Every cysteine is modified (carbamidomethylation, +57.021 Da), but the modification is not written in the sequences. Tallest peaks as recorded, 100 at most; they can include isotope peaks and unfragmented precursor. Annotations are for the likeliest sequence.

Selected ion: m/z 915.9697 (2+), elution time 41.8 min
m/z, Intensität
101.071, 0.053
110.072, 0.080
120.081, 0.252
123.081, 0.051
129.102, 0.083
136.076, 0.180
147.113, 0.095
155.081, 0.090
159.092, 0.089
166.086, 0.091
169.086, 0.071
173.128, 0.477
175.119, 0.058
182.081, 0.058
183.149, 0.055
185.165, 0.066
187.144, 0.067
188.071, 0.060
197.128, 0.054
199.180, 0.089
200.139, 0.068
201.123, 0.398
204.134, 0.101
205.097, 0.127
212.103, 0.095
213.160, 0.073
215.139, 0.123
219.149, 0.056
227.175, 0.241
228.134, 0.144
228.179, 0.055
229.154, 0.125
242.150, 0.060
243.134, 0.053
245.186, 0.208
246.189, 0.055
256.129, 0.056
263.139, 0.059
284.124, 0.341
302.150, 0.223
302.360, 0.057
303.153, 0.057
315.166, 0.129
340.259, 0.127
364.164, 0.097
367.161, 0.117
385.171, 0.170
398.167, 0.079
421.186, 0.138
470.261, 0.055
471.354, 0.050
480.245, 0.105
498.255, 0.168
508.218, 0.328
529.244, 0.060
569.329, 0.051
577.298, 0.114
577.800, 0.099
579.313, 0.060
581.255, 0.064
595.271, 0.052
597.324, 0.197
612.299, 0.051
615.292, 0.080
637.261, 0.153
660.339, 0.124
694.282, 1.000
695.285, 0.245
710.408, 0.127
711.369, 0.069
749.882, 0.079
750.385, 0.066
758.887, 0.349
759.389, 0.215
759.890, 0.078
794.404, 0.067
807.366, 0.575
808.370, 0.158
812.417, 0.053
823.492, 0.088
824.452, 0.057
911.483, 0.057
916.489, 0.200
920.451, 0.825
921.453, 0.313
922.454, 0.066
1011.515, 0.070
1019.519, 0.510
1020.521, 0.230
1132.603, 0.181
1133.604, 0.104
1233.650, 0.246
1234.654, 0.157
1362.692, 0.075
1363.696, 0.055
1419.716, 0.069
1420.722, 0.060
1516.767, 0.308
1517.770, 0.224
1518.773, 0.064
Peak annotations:
- y1, 147.11
- y2, 204.13
- y3, 364.16
- y4, 421.19
- y5, 508.22
- y6, 637.26
- y7, 694.28
- y8, 807.37
- y9, 920.45
- y10, 1019.52
- y11, 1132.60
- y12, 1233.65
- y13, 1362.69
- y14, 1419.72
- y15, 1516.77
- y15²⁺, 758.89
- b2, 201.12
- b3, 315.17
- b8, 812.42
- b9, 911.48
- y1-H2O, 129.10
- y15-H2O²⁺, 749.88
- b6-NH3, 581.26
- b8-H2O, 794.40
- a2, 173.13
- internal-PG, 155.08
- internal-LV-CO, 185.17
- internal-TL-CO, 187.14
- internal-TL-H2O, 197.13
- internal-LL-CO, 199.18
- internal-LN-CO, 200.14
- internal-NP, 212.10
- internal-LV, 213.16
- internal-TL, 215.14
- internal-LL, 227.18
- internal-LN, 228.13
- internal-PGE, 284.12
- internal-PGET, 385.17
- internal-NPGE, 398.17
- internal-PGETL, 498.26
- internal-PGETLV, 597.32
- internal-LL 13C, 228.18
- y7 13C, 695.29
- y15-H2O²⁺ 13C, 750.39
- y15²⁺ 13C, 759.39
- y15²⁺ 13C2, 759.89
- y8 13C, 808.37
- y9 13C, 921.45
- y9 13C2, 922.45
- y10 13C, 1020.52
- y11 13C, 1133.60
- y12 13C, 1234.65
- y13 13C, 1363.70
- y14 13C, 1420.72
- y15 13C, 1517.77
- y15 13C2, 1518.77
Sequence: SLNPGETLVLLGESGCGK [99%]
Molecular formula: C77H131N21O28S
Explained intensity: 73%
Precursor neutral mass: 1829.925 Da
Order taken from the database: S1-L2

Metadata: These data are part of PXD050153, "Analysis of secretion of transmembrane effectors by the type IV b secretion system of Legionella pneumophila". Species sampled: Legionella pneumophila. Digest: trypsin. The measurements used Q Exactive as the mass spectrometer and HCD for fragmentation.